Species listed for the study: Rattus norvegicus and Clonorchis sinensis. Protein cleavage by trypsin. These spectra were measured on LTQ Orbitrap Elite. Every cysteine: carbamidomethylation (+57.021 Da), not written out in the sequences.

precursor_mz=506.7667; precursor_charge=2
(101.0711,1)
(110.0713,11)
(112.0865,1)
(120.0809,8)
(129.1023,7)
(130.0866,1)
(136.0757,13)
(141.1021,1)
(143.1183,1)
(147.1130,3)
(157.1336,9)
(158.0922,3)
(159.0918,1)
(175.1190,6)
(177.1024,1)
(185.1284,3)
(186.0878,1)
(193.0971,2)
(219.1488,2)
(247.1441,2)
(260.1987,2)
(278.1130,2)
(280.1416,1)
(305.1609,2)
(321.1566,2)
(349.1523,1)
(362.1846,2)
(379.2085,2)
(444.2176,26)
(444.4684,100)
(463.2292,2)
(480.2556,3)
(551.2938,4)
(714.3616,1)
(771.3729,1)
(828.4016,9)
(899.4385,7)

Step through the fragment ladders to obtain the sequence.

Precursor neutral mass is 1011.519 Da (m/z 506.7667, charge state 2+).

y ladder (C-terminus first), start = water + proton (19.018):
y1 175.1190: +156.1012 = R
y3 379.2085: +204.0895 = a gap consistent with F + G
y4 480.2556: +101.0471 = T
y5 551.2938: +71.0382 = A
y6 714.3616: +163.0678 = Y
y7 771.3729: +57.0113 = G
y8 828.4016: +57.0287 = G
y9 899.4385: +71.0369 = A
Going from the last y ion to the whole peptide (MH+): 113.09 = L/I

Partial sequence: LAGGYAT[204.0895]R. Mass does not tell L from I, so L stands for either.

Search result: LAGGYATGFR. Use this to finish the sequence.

204.0895 Da is GF, whose residues add up to 204.090.
Whole peptide: calculated 1011.514 Da, measured 1011.519.

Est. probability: 0.99
Peak identities:
- 112.0865: immonium R-NH3
- 120.0809: immonium F
- 136.0757: immonium Y
- 157.1336: a2
- 158.0922: y1-NH3
- 175.1190: y1
- 185.1284: b2
- 186.0878: int AGG
- 278.1130: int GGY
- 305.1609: y2-NH3
- 349.1523: int AGGY
- 362.1846: y3-NH3
- 379.2085: y3
- 463.2292: y4-NH3
- 480.2556: y4
- 551.2938: y5
- 714.3616: y6
- 771.3729: y7
- 828.4016: y8
- 899.4385: y9